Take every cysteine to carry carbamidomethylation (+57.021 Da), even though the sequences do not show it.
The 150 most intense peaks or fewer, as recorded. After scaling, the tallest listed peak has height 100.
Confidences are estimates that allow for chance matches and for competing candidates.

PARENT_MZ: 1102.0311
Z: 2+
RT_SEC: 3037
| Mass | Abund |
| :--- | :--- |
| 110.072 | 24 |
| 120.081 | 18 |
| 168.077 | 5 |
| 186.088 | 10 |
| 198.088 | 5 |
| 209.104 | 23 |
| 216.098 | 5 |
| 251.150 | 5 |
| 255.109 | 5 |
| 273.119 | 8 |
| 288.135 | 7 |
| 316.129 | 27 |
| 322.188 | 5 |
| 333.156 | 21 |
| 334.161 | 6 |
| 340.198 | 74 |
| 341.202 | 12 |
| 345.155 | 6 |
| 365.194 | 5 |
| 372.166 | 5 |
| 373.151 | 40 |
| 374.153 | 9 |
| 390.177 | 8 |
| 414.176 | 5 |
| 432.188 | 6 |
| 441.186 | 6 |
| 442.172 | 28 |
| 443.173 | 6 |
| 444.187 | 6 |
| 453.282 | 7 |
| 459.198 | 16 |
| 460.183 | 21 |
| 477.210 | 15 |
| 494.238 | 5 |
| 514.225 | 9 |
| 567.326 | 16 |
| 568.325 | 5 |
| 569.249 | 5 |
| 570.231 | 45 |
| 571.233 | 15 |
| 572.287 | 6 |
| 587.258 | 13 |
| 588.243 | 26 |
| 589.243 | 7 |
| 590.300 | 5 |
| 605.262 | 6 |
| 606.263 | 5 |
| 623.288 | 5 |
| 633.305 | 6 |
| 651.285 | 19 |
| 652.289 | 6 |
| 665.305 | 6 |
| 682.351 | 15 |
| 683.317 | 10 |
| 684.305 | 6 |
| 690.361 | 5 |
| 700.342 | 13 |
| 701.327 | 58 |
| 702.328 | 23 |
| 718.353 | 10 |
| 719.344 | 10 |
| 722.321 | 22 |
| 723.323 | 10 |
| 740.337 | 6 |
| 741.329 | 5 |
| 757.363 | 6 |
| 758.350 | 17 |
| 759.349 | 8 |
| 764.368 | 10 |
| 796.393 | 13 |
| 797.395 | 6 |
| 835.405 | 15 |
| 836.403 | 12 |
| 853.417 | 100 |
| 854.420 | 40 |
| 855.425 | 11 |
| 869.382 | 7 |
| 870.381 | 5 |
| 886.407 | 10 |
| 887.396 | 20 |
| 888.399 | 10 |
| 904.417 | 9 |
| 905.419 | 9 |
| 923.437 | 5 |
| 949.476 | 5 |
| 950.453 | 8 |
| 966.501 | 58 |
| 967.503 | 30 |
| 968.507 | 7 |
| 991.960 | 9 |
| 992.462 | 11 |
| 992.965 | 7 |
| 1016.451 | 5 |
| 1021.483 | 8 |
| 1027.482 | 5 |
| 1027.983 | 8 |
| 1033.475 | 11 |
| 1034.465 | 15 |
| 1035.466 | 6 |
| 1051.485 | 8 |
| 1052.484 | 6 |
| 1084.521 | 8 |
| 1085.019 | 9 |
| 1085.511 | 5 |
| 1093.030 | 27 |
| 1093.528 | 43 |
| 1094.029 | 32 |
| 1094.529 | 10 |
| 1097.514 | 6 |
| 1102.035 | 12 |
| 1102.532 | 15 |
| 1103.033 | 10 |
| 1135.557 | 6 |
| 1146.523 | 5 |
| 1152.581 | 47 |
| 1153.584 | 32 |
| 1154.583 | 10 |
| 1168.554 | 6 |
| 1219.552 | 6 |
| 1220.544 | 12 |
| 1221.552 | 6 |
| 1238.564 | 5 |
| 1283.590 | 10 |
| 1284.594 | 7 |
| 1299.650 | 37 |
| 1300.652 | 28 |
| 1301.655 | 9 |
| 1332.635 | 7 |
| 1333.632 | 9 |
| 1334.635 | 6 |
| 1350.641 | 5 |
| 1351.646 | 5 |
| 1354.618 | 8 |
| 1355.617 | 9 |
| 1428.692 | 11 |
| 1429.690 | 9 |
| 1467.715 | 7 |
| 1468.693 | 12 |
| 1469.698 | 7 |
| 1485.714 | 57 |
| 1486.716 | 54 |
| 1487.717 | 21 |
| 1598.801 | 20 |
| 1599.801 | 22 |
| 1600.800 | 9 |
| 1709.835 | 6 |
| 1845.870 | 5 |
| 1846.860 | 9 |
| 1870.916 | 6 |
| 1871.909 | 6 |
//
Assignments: 340.198 (y(3)) | 453.282 (y(4)) | 567.326 (y(5)) | 682.351 (y(6)) | 796.393 (y(7)) | 853.417 (y(8)) | 966.501 (y(9)) | 1152.581 (y(10)) | 1299.650 (y(11)) | 1428.692 (y(12)) | 1485.714 (y(13)) | 1598.801 (y(14)) | 1870.916 (y(17)) | 186.088 (b(2)) | 333.156 (b(3)) | 390.177 (b(4)) | 477.210 (b(5)) | 718.353 (b(7)) | 904.417 (b(9)) | 1051.485 (b(10)) | 1350.641 (b(12)) | 322.188 (y(3)-H2O) | 835.405 (y(8)-H2O) | 949.476 (y(9)-NH3) | 1135.557 (y(10)-NH3) | 1467.715 (y(13)-H2O) | 1468.693 (y(13)-NH3) | 1709.835 (y(15)-NH3) | 168.077 (b(2)-H2O) | 316.129 (b(3)-NH3) | 372.166 (b(4)-H2O) | 373.151 (b(4)-NH3) | 459.198 (b(5)-H2O) | 460.183 (b(5)-NH3) | 587.258 (b(6)-H2O) | 588.243 (b(6)-NH3) | 700.342 (b(7)-H2O) | 701.327 (b(7)-NH3) | 757.363 (b(8)-H2O) | 758.350 (b(8)-NH3) | 886.407 (b(9)-H2O) | 887.396 (b(9)-NH3) | 1033.475 (b(10)-H2O) | 1034.465 (b(10)-NH3) | 1219.552 (b(11)-H2O) | 1220.544 (b(11)-NH3) | 1332.635 (b(12)-H2O) | 1333.632 (b(12)-NH3) | 1845.870 (b(17)-H2O) | 991.960 (b(18)-H2O++) | 1027.482 (b(19)-H2O++) | 690.361 (a(7)) | 1093.030 (p-H2O++) | 1093.528 (p-NH3++) | 1102.035 (p++) | 198.088 (int SQ-H2O) | 209.104 (int HA) | 216.098 (int SQ) | 251.150 (int IH) | 255.109 (int GSQ-H2O) | 273.119 (int GSQ) | 365.194 (int NIH) | 110.072 (immonium H) | 120.081 (immonium F) | 334.161 (b(3) M+1) | 341.202 (y(3) M+1) | 374.153 (b(4)-NH3 M+1) | 568.325 (y(5) M+1) | 589.243 (b(6)-NH3 M+1) | 702.328 (b(7)-NH3 M+1) | 759.349 (b(8)-NH3 M+1) | 797.395 (y(7) M+1) | 836.403 (y(8)-H2O M+1) | 854.420 (y(8) M+1) | 855.425 (y(8) M+2) | 888.399 (b(9)-NH3 M+1) | 905.419 (b(9) M+1) | 967.503 (y(9) M+1) | 968.507 (y(9) M+2) | 992.462 (b(18)-H2O++ M+1) | 992.965 (b(18)-H2O++ M+2) | 1027.983 (b(19)-H2O++ M+1) | 1035.466 (b(10)-NH3 M+1) | 1052.484 (b(10) M+1) | 1094.029 (p-NH3++ M+1) | 1094.529 (p-NH3++ M+2) | 1102.532 (p++ M+1) | 1103.033 (p++ M+2) | 1153.584 (y(10) M+1) | 1154.583 (y(10) M+2) | 1221.552 (b(11)-NH3 M+1) | 1300.652 (y(11) M+1) | 1301.655 (y(11) M+2) | 1334.635 (b(12)-NH3 M+1) | 1351.646 (b(12) M+1) | 1429.690 (y(12) M+1) | 1469.698 (y(13)-NH3 M+1) | 1486.716 (y(13) M+1) | 1487.717 (y(13) M+2) | 1599.801 (y(14) M+1) | 1600.800 (y(14) M+2) | 1846.860 (b(17)-H2O M+1) | 1871.909 (y(17) M+1)
First choice: QGFGSQLGEFWLGNDNIHAL - 0.99
PTMs: none
Theoretical neutral mass: 2202.0494 Da
Precursor error: -0.8 ppm
Matched intensity: 80%
Bond coverage: 16 of 19
Organism: Homo sapiens
Neutral mass: 2202.048 Da

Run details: The sample was taken from Homo sapiens. Fragmentation type: HCD.